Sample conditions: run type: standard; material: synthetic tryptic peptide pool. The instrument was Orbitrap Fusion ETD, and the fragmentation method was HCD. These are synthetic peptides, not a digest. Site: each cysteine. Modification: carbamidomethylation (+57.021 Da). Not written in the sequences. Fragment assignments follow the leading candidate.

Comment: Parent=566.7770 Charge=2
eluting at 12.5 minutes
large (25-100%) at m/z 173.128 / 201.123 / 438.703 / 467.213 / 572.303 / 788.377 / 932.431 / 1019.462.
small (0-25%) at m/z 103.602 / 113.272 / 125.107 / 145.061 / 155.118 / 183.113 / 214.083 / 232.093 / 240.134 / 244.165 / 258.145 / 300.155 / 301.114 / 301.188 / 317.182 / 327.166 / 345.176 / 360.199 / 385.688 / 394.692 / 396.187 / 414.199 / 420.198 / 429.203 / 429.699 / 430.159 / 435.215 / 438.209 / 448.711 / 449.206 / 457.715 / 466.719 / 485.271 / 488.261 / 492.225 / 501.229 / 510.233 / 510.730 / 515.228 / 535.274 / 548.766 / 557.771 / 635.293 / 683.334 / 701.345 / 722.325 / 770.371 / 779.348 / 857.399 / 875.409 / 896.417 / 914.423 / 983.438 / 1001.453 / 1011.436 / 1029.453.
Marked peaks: 145.06: SG internal, 173.13: a2, 183.11: b2-H2O, 201.12: b2, 214.08: SGS-H2O internal, 232.09: SGS internal, 240.13: b3-H2O, 244.17: y2, 258.15: b3, 301.19: y3, 317.18: a4, 327.17: b4-H2O, 345.18: b4, 385.69: y8-H2O 2+, 394.69: y8 2+, 414.20: b5-H2O, 429.20: y9-H2O 2+, 429.70: y9-NH3 2+, 438.21: y9 2+, 457.72: y10-H2O 2+, 466.72: y10 2+, 485.27: y5, 501.23: y11-H2O 2+, 510.23: y11 2+, 557.77: precursor-H2O 2+, 572.30: y6, 683.33: y7-H2O, 701.35: y7, 770.37: y8-H2O, 788.38: y8, 857.40: y9-H2O, 875.41: y9, 914.42: y10-H2O, 932.43: y10, 1001.45: y11-H2O, 1019.46: y11
Top candidate: LSGSSESPSGPK
Confidence in the match: 0.99
Lower-ranked matches: -
Molecular formula: C46H77N13O20 | Theoretical neutral mass: 1131.5408 Da | Matched intensity: 77% | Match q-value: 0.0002 | Residues whose order the peaks leave open: P8-S9, P11-K12
Further peaks fit a co-eluting peptide: ISGPGSM[Oxidation]GAGQR [z=2] - 360.20: y3, 488.26: y5, 635.29: y6, 722.33: y7, 779.35: y8